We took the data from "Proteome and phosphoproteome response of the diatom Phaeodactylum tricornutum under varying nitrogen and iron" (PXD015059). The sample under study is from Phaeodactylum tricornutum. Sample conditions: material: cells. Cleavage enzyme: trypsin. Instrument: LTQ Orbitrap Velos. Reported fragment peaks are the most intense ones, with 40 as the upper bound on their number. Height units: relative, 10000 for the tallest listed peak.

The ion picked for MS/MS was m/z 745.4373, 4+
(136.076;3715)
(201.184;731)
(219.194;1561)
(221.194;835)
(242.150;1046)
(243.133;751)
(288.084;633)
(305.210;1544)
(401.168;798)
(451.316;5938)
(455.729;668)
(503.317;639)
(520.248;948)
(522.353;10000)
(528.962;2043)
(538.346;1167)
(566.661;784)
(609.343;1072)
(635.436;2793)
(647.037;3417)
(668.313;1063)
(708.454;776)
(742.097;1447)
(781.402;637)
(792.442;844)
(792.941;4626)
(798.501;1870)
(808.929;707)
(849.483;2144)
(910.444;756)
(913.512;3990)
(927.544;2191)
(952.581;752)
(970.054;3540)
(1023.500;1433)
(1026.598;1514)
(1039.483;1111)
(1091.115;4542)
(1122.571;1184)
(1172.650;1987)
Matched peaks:
mz,ion
451.32,y1
522.35,y2
635.44,y3
798.50,y4
927.54,y5
668.31,b3
781.40,b4
910.44,b5
1039.48,b6
792.94,b8^2
849.48,b9^2
913.51,b10^2
970.05,b11^2
1026.60,b12^2
1091.12,b13^2
1172.65,b14^2
242.15,int(LQ)
243.13,int(LE)
136.08,imm Y
305.21,tag ion
Best match: [+304.2054]-TM[+15.9949]DLEELK[+304.2054]LQLIEYLAK[+304.2054] (prob. 99%)
Chemical formula: C114[13C]21H228N29[15N]3O39S; Monoisotopic mass: 2977.7178 Da; Bond coverage: 13 of 16; Organism: Phaeodactylum tricornutum; Observed mass: 2977.720 Da; Residues whose order the peaks leave open: T1-D3, L7-K8